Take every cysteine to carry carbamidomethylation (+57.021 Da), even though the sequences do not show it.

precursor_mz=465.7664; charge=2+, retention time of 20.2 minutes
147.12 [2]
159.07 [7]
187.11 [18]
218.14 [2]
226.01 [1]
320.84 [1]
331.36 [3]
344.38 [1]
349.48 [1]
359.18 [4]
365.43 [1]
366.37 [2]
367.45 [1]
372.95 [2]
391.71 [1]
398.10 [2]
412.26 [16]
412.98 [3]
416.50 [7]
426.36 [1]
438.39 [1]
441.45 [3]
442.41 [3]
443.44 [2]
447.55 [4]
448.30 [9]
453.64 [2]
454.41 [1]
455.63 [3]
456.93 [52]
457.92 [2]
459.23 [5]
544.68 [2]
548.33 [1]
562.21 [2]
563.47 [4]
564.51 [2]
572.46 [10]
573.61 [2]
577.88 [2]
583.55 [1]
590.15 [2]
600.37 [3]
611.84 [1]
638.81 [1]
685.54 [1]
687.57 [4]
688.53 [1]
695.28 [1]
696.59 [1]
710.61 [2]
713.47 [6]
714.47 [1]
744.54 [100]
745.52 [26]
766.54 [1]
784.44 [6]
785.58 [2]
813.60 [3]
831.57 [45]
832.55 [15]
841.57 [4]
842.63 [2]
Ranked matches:
#1 VSGDLQIAK (confident, 99%)
Precursor error: +0.1 ppm
Intensity explained: 76%
From protein: Ribosome-binding factor A (rbfA, P32731)
Location: 39-47
Protein's organism: Bacillus subtilis
Precursor neutral mass: 929.518 Da
Order not shown by the fragments: L5-Q6
Labelled peaks: 744.54 y7 | 456.93 parent-H2O^2 | 831.57 y8 | 745.52 y7 isotope | 187.11 b2 | 832.55 y8 isotope | 572.46 y5 | 416.50 y8^2 | 713.47 b7 | 784.44 b8 | 359.18 b4 | 687.57 y6 | 600.37 b6 | 442.41 y4-NH3 | 331.36 y3 | 441.45 y4-H2O | 813.60 y8-H2O | 147.12 y1 | 218.14 y2 | 573.61 y5 isotope | 785.58 b8 isotope | 688.53 y6 isotope | 714.47 b7 isotope

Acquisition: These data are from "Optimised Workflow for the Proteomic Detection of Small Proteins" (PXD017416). The sample analysed here came from Bacillus subtilis subsp. subtilis str. 168. Digestion: trypsin. Note that fragmentation was by CID. Fragments were measured at unit resolution, so match them within 0.5 m/z.